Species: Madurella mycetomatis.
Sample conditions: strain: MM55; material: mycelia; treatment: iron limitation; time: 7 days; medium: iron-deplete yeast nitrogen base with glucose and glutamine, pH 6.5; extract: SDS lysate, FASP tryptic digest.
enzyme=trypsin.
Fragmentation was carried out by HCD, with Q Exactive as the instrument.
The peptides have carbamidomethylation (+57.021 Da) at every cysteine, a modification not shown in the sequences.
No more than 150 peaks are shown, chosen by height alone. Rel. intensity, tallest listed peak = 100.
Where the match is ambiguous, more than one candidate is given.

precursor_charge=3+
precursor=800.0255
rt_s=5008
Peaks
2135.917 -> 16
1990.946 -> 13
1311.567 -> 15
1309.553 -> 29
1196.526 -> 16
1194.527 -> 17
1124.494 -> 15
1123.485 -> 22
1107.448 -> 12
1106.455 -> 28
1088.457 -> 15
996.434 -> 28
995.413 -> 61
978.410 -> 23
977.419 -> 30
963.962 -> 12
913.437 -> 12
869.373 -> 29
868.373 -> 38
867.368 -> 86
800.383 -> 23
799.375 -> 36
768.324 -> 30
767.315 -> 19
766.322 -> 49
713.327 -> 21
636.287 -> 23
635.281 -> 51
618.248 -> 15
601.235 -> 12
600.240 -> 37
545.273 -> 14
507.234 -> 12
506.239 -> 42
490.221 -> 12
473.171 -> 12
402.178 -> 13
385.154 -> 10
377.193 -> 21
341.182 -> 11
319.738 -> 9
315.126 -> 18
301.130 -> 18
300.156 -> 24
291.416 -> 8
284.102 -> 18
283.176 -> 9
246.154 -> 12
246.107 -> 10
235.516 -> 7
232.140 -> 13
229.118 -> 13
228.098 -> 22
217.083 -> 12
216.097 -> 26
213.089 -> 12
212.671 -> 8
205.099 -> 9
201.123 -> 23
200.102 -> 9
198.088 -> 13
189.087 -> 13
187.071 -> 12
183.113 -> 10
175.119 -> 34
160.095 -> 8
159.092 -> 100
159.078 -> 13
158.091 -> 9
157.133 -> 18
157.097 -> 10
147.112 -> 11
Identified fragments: 175.119 is y1+; 246.154 is y2+; 377.193 is y3+; 506.239 is y4+; 635.281 is y5+; 766.322 is y6+; 867.368 is y7+; 995.413 is y8+; 1123.485 is y9+; 1194.527 is y10+; 1309.553 is y11+; 217.083 is b2+; 618.248 is b5+; 158.091 is y1-NH3+; 977.419 is y8-H2O+; 978.410 is y8-NH3+; 1106.455 is y9-NH3+; 385.154 is b3-H2O+; 600.240 is b5-H2O+; 601.235 is b5-NH3+; 713.327 is b6-H2O+; 2135.917 is b19-NH3+; 189.087 is a2+; 159.078 is internal SA; 183.113 is internal IS-H2O; 187.071 is internal DA; 198.088 is internal NT-H2O; 200.102 is internal AQ; 201.123 is internal IS; 216.097 is internal NT; 228.098 is internal SSA-H2O; 229.118 is internal ID; 246.107 is internal SSA; 300.156 is internal AID; 301.130 is internal WN; 315.126 is internal DAQ; 402.178 is internal TWN; 159.092 is Imm-W; 160.095 is Imm-W 13C; 636.287 is y5+ 13C; 868.373 is y7+ 13C; 869.373 is y7+ 13C2; 1124.494 is y9+ 13C
ID: DTWNTISSAIDAQQTMEEMAR - secure
Monoisotopic mass: 2397.0577 Da
Precursor error: -1.3 ppm
Backbone bonds with an ion: 13 of 20
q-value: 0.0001
From protein: DnaJ-like protein 1 (MMYC01_202559, A0A175W7P9)
Location: 382-402
Residues the ladder does not order: D1-T2, W3-T5, I6-I10